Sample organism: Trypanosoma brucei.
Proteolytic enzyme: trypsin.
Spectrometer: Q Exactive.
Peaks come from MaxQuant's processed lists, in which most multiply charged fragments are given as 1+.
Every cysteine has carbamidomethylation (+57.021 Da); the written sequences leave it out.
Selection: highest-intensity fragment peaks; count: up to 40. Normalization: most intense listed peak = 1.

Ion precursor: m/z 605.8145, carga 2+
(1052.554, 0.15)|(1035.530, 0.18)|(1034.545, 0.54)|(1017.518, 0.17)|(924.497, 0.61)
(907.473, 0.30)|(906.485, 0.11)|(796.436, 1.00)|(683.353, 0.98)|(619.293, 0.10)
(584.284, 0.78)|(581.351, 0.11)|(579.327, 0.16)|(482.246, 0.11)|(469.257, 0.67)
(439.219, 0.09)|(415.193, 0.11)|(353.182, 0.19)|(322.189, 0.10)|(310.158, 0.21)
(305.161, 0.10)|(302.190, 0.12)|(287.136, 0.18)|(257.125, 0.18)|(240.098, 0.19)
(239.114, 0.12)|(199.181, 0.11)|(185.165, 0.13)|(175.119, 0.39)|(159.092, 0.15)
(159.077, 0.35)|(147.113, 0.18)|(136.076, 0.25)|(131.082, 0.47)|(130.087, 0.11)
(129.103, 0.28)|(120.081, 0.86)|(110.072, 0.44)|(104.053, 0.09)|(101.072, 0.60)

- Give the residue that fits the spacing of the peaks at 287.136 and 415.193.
  The step is 128.057; glutamine (Q) has residue mass 128.059 and matches it.

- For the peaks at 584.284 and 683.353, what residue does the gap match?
  Between the peaks lies a gap of 99.069, matching valine (V), for which the residue mass is 99.068.

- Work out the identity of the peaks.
  175.119: y1 +R; 322.189: y2 +F; 469.257: y3 +F; 584.284: y4 +D; 683.353: y5 +V; 796.436: y6 +L; 924.497: y7 +Q; 1052.554: y8 +Q; 159.077: b2 +SA; 287.136: b3 +Q; 415.193: b4 +Q; 305.161: y2-NH3; 906.485: y7-H2O; 907.473: y7-NH3; 1034.545: y8-H2O; 1035.530: y8-NH3; 131.082: a2; 257.125: int. QQ; 101.072: imm Q; 120.081: imm F

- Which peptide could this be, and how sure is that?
  SAQQLVDFFR (confidence 0.99)

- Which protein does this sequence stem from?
  RNA-binding protein, putative (Tb09.211.0560, Q38EA2), residues 129 to 138.